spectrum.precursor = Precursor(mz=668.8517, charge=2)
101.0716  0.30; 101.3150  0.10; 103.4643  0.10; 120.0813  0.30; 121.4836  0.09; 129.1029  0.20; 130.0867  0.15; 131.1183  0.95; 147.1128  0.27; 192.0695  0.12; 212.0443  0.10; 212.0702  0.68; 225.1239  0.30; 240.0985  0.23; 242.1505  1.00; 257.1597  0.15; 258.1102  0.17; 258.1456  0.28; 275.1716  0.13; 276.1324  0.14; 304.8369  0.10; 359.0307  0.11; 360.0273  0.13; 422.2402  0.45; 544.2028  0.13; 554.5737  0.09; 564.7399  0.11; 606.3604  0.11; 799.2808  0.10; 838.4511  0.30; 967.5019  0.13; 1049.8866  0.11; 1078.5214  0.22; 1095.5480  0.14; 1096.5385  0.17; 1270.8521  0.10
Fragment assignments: 147.1128 (y1 +K), 275.1716 (y2 +Q), 422.2402 (y3 +F), 606.3604 (y5 +AL), 838.4511 (y7 +TM), 967.5019 (y8 +E), 1095.5480 (y9 +Q), 242.1505 (b2 +LQ), 129.1029 (y1-H2O), 130.0867 (y1-NH3), 257.1597 (y2-H2O), 258.1456 (y2-NH3), 1078.5214 (y9-NH3), 225.1239 (b2-NH3), 240.0985 (int(QE-H2O)), 258.1102 (int(QE)), 276.1324 (int(FQ)), 101.0716 (Imm-Q), 120.0813 (Imm-F)
Ranked matches:
1. LQQETMALFQK | 99%
Modifications: none
Bonds covered: 7 of 10
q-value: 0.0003
Taxon: Bacillus subtilis
Precursor neutral mass: 1335.689 Da
Residues the ladder does not order: L1-Q2, T5-M6, A7-L8

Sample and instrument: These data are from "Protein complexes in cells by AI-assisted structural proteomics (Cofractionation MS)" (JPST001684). The sample is from Bacillus subtilis subsp. subtilis str. 168. Sample details: strain: 168. Digestion: trypsin. Data acquired on Q Exactive.